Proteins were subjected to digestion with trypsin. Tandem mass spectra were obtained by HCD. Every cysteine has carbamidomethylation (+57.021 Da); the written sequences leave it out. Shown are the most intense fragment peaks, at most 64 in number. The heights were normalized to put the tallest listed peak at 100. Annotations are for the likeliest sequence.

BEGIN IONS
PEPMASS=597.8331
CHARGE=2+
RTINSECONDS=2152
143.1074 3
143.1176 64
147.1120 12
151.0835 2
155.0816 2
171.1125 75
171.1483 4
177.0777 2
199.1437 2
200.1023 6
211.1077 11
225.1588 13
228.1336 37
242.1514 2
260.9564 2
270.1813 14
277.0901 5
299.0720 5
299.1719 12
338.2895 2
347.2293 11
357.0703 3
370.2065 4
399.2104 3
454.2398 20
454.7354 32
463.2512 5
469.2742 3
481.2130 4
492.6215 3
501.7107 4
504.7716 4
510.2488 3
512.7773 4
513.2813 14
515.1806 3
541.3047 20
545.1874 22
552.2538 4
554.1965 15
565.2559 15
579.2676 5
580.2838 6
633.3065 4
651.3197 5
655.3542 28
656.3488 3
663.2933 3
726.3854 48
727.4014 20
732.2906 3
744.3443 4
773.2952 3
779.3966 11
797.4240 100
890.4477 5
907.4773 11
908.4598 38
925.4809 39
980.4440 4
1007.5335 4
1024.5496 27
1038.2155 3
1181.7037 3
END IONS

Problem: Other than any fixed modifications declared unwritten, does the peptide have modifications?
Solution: None to report.

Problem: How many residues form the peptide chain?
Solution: Residue count: 12.

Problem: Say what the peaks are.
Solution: 147.1120 [y1 +K] | 347.2293 [y3 +TV] | 541.3047 [y5 +GH] | 655.3542 [y6 +N] | 726.3854 [y7 +A] | 797.4240 [y8 +A] | 399.2104 [y8²⁺] | 925.4809 [y9 +Q] | 463.2512 [y9²⁺] | 1024.5496 [y10 +V] | 512.7773 [y10²⁺] | 171.1125 [b2 +AV] | 270.1813 [b3 +V] | 469.2742 [b5 +QA] | 907.4773 [y9-H2O] | 908.4598 [y9-NH3] | 454.2398 [y9-H2O²⁺] | 454.7354 [y9-NH3²⁺] | 1007.5335 [y10-NH3] | 143.1176 [a2] | 171.1483 [int VV-CO] | 199.1437 [int VV] | 200.1023 [int QA] | 228.1336 [int VQ] | 299.1719 [int VQA] | 370.2065 [int VQAA]

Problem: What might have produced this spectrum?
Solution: AVVQAANGHTVK (confident)

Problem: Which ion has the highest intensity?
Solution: The ion y8 gives the peak at m/z 797.4240; it corresponds to the last 8 residues (AANGHTVK), charge 1+.

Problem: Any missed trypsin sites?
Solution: There are none.